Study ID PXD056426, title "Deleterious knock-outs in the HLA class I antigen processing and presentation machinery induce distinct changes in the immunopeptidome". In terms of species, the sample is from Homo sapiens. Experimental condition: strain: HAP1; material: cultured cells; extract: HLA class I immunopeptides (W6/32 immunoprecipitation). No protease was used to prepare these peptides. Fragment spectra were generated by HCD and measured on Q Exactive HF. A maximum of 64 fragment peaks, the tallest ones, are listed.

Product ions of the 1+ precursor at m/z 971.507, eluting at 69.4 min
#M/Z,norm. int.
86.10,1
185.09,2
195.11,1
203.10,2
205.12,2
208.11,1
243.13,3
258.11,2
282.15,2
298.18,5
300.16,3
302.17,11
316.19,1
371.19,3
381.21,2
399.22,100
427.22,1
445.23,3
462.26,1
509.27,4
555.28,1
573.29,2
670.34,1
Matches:
* TTLEQPPSV, probable
Elemental formula: C42H70N10O16
Intensity explained: 93%
Precursor neutral mass: 970.500 Da
Ion assignments:
205.12: y2
302.17: y3
399.22: y4
203.10: b2
316.19: b3
445.23: b4
573.29: b5
670.34: b6
381.21: y4-18
509.27: y5-18
427.22: b4-18
555.28: b5-18
185.09: int(PS)
195.11: int(PP)
243.13: int(LE)
258.11: int(EQ)
282.15: int(PPS)
371.19: int(LEQ)
86.10: immonium L/I